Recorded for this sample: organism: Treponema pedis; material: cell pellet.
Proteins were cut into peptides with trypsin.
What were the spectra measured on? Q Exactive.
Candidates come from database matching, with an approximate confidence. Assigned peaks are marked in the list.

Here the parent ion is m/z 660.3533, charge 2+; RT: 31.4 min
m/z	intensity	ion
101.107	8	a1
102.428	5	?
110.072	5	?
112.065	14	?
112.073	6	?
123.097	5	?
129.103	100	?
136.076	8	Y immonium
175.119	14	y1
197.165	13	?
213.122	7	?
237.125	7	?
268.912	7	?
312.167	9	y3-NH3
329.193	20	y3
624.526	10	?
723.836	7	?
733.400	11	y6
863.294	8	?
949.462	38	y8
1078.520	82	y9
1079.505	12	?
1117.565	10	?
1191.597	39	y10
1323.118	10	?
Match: KIESELQYPGR
Conf.: high
Could also be: nothing close
Modified residues: none; Chemical formula: C58H94N16O19; Mass error: +3.0 ppm; Intensity explained: 50%; From protein: Ribonuclease Y (rny, S6A3K1); Precursor neutral mass: 1318.692 Da; Residues the ladder does not order: S4-E5, L6-Y8, P9-G10